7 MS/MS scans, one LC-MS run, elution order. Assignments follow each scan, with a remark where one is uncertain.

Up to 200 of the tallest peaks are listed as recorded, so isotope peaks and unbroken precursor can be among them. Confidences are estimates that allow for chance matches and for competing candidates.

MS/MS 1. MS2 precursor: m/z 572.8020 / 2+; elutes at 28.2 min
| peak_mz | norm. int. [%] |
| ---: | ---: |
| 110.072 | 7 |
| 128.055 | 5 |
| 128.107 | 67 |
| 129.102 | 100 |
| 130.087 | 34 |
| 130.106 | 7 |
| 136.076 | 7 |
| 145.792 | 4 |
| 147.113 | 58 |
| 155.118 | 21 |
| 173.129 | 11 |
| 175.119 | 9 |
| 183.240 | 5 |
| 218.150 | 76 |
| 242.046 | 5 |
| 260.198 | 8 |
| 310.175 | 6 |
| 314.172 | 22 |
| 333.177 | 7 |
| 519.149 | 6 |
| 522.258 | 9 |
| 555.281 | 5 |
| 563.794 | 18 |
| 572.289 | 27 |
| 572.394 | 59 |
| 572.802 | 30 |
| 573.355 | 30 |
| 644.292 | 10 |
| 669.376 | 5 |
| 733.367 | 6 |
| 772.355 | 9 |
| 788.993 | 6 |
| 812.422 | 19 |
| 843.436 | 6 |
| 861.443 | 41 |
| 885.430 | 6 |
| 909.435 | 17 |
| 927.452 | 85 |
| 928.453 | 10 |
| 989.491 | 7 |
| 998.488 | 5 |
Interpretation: [+42.0106]-LQGTRVDDAK (high)
PTMs: acetylation on the N-terminus; Theoretical neutral mass: 1143.5884 Da; Precursor mass error: +0.9 ppm; Protein: Succinate--CoA ligase [ADP-forming] subunit beta, mitochondrial (SUCLA2, Q9P2R7); Neutral mass: 1143.589 Da
Fragment annotation:
- a1+, 128.107
- y1-H2O+, 129.102
- y1-NH3+, 130.087
- y1-H2O+ isotope, 130.106
- y1+, 147.113
- y2+, 218.150
- y3+, 333.177
- precursor-H2O++, 563.794
- precursor++, 572.802
- b7+, 812.422
- y8-H2O+, 843.436
- y8+, 861.443
- b8-H2O+, 909.435
- b8+, 927.452
- b8+ isotope, 928.453
- y9+, 989.491
- b9+, 998.488

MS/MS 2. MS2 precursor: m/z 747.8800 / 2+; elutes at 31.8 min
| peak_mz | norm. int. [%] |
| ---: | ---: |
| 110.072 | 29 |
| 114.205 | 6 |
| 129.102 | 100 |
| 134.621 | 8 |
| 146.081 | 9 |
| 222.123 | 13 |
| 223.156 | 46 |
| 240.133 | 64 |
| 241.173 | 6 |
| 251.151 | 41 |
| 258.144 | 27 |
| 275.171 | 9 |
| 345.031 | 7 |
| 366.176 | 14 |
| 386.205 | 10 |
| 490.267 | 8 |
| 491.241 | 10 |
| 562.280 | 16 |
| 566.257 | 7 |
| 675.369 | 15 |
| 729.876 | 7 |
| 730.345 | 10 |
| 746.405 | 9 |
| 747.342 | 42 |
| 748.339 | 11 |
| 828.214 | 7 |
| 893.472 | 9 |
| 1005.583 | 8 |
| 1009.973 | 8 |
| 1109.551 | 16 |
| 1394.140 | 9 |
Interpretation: EKQDTFALASQ[+0.9840]QK (high) / EKQDTFALASQQ[+0.9840]K (very low)
Localization is not certain.
PTMs: deamidation on Q11; Theoretical neutral mass: 1493.7362 Da; Precursor mass error: +6.2 ppm; Protein: 3-ketoacyl-CoA thiolase, peroxisomal (ACAA1, P09110); Neutral mass: 1493.745 Da
Fragment annotation, taking the likeliest candidate:
- y1-H2O+, 129.102
- b2-H2O+, 240.133
- b2+, 258.144
- y2+, 275.171
- b6-H2O++, 366.176
- b3+, 386.205
- y4+, 491.241
- y5+, 562.280
- y6+, 675.369
- y8+, 893.472
- y10+, 1109.551

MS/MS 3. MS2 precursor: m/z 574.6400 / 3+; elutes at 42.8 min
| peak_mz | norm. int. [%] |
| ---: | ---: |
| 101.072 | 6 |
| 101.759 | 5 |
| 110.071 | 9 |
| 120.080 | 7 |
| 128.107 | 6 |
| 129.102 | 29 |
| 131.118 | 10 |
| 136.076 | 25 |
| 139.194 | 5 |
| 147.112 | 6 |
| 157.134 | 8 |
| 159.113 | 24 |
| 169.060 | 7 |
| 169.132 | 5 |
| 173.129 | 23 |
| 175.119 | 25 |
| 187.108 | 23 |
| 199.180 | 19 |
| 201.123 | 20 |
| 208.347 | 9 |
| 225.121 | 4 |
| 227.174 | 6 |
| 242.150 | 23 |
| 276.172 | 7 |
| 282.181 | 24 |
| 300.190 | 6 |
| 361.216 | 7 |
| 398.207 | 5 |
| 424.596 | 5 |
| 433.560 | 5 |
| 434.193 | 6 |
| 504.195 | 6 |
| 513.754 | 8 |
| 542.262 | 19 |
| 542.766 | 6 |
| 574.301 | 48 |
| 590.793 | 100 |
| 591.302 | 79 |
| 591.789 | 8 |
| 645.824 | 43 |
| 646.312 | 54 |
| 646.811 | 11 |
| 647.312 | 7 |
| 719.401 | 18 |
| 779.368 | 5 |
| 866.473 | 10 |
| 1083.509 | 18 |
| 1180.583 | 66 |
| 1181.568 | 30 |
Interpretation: VSIIQPGC[+57.0215]FKTESVR picked at isotope +1 (very high)
PTMs: carbamidomethylation on C8; Theoretical neutral mass: 1719.8978 Da; Protein: 11-beta-hydroxysteroid dehydrogenase type 2 (HSD11B2, P80365); Neutral mass: 1720.898 Da (M+1 peak)
Fragment annotation:
- imm Q, 101.072
- imm F, 120.080
- a2+, 159.113
- internal-SI-CO, 173.129
- y1+, 175.119
- b2+, 187.108
- internal-II-CO, 199.180
- internal-SI, 201.123
- internal-II, 227.174
- internal-IQ, 242.150
- internal-FK, 276.172
- b3-H2O+, 282.181
- b3+, 300.190
- y3+, 361.216
- y8++, 513.754
- y9++, 542.262
- y9++ isotope, 542.766
- precursor+++, 574.301
- y10++, 590.793
- y11-H2O++, 645.824
- y11-NH3++, 646.312
- y11-NH3++ isotope, 646.811
- y11-NH3++ 2nd isotope, 647.312
- y6+, 719.401
- y7+, 866.473
- y9+, 1083.509
- y10+, 1180.583

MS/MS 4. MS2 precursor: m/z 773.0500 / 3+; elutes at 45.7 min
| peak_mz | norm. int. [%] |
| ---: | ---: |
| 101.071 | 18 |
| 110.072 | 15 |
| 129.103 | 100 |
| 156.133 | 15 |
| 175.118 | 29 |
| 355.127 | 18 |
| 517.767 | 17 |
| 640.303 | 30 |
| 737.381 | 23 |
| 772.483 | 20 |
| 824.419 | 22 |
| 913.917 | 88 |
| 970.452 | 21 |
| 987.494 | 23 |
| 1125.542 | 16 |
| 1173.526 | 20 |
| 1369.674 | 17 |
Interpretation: KTFLPEMSEKC[+57.0215]EVLQYSAR picked at isotope +1 (high)
PTMs: carbamidomethylation on C11; Theoretical neutral mass: 2315.1290 Da; Protein: NADH dehydrogenase [ubiquinone] 1 alpha subcomplex subunit 10, mitochondrial (NDUFA10, O95299); Neutral mass: 2316.128 Da (M+1 peak)
Fragment annotation:
- imm Q, 101.071
- y1+, 175.118
- y6+, 737.381
- y15++, 913.917
- y16++, 970.452
- y9+, 1125.542

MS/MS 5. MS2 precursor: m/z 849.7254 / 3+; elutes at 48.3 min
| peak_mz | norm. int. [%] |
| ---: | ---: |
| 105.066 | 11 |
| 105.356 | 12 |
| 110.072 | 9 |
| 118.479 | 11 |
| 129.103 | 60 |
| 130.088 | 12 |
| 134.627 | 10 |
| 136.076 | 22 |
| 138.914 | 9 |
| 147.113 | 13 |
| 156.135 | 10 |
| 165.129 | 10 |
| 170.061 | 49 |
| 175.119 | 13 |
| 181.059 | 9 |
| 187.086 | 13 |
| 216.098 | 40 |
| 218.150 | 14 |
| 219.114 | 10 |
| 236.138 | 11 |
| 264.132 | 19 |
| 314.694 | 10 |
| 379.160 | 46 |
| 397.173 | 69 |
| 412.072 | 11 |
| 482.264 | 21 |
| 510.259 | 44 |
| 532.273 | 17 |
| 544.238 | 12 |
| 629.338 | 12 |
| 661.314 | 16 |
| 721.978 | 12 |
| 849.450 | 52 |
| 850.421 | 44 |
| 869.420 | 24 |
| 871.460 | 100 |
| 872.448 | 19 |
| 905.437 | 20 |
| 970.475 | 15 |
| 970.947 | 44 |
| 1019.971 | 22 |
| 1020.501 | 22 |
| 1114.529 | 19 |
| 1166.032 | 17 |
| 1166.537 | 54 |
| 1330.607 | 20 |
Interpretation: SQYEVMAEQN[+0.9840]RKDAEAWFTSR (low) / SQYEVMAEQ[+0.9840]NRKDAEAWFTSR (very low)
Localization is not certain.
Neutral mass: 2546.154 Da
Fragment annotation, taking the likeliest candidate:
- imm Y, 136.076
- y1+, 175.119
- b2+, 216.098
- b3+, 379.160
- y4+, 510.259
- y15++, 905.437
- y16++, 970.947
- y17++, 1020.501
- y19++, 1166.537

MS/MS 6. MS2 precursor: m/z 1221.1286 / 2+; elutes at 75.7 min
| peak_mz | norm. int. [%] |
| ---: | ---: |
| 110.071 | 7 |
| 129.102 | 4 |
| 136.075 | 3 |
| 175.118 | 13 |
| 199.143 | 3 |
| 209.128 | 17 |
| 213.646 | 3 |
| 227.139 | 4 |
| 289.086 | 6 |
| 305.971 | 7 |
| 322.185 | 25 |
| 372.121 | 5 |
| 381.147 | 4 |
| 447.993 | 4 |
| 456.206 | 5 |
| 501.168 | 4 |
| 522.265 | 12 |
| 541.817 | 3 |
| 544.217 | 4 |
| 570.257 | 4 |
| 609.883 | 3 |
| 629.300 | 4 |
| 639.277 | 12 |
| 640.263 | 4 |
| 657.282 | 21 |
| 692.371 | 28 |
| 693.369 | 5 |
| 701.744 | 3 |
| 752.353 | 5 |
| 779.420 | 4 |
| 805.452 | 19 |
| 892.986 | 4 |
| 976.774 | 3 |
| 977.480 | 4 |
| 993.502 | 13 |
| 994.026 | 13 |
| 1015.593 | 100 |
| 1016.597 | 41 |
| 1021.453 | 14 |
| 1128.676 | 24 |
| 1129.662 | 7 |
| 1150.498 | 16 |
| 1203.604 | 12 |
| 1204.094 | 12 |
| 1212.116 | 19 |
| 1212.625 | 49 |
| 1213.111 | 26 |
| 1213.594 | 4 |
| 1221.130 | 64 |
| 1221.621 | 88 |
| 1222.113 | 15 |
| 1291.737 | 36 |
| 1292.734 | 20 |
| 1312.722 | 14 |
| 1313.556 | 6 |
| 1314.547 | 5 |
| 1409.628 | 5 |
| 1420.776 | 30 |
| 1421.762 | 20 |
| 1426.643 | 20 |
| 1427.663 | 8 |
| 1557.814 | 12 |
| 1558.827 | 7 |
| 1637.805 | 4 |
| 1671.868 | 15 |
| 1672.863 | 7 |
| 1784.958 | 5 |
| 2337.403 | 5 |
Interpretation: [+42.0106]-IANDNSLNHEYLPILGLAEFR (moderate)
Neutral mass: 2440.243 Da
Fragment annotation:
- imm H, 110.071
- imm Y, 136.075
- y1+, 175.118
- a2+, 199.143
- b2-H2O+, 209.128
- b2+, 227.139
- y2+, 322.185
- internal-NHE, 381.147
- b4+, 456.206
- y4+, 522.265
- b5+, 570.257
- b6-H2O+, 639.277
- b6-NH3+, 640.263
- b6+, 657.282
- y6+, 692.371
- y6+ isotope, 693.369
- b7-H2O+, 752.353
- y13++, 779.420
- y7+, 805.452
- y15++, 892.986
- y17++, 993.502
- y9+, 1015.593
- y9+ isotope, 1016.597
- b9+, 1021.453
- y10+, 1128.676
- b10+, 1150.498
- precursor-H2O++, 1212.116
- precursor-NH3++, 1212.625
- y11+, 1291.737
- y11+ isotope, 1292.734
- b11+, 1313.556
- b12-NH3+, 1409.628
- y12+, 1420.776
- b12+, 1426.643
- y13+, 1557.814
- y13+ isotope, 1558.827
- y14+, 1671.868
- y14+ isotope, 1672.863
- y15+, 1784.958

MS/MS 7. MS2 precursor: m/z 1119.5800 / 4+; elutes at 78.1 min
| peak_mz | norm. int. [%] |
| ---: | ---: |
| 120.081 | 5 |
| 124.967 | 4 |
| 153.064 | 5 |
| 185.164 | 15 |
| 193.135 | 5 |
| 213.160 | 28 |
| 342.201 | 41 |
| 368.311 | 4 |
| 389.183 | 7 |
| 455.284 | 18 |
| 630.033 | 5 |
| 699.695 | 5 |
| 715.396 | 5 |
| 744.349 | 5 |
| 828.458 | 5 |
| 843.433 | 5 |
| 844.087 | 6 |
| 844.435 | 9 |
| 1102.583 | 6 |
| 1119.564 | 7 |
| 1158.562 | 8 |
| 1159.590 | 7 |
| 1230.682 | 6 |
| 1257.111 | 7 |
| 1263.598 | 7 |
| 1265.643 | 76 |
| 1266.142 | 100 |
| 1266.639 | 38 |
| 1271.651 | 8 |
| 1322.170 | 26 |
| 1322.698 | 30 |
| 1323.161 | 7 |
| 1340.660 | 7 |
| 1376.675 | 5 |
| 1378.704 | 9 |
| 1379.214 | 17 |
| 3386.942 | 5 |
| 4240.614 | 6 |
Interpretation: VLELPYQGEELSM[+15.9949]VILLPDDIEDESTGLKKIEEQLTLEK picked at isotope +2 (high) / VLELPYQ[+0.9840]GEELSM[+15.9949]VILLPDDIEDESTGLKKIEEQLTLEK picked at isotope +1 (very low)
The extra dalton could be deamidation or an isotope peak.
PTMs: oxidation on M13; Theoretical neutral mass: 4472.3023 Da; Protein: Leukocyte elastase inhibitor (SERPINB1, P30740); Neutral mass: 4474.291 Da (M+2 peak)
Fragment annotation, taking the likeliest candidate:
- a2+, 185.164
- b2+, 213.160
- b3+, 342.201
- b4+, 455.284
- b6+, 715.396
- y7-NH3+, 843.433
- y22+++, 844.087
- y7-NH3+ isotope, 844.435
- y9+, 1102.583
- b10+, 1158.562
- y20++, 1159.590
- y10+, 1230.682
- y22-NH3++, 1257.111
- y22++, 1265.643
- y22++ isotope, 1266.142
- y22++ 2nd isotope, 1266.639
- b11+, 1271.651
- y23++, 1322.170
- b12-H2O+, 1340.660
- y24++, 1378.704
- y24++ isotope, 1379.214

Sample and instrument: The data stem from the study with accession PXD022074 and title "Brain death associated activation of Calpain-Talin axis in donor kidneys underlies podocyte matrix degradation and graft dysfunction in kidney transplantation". The sample comes from Homo sapiens. The sample: run type: fraction series; material: kidney cortex biopsy, pooled; fraction: gel slice 15. The proteins had been digested by trypsin. Tandem mass spectra were obtained on Q Exactive HF.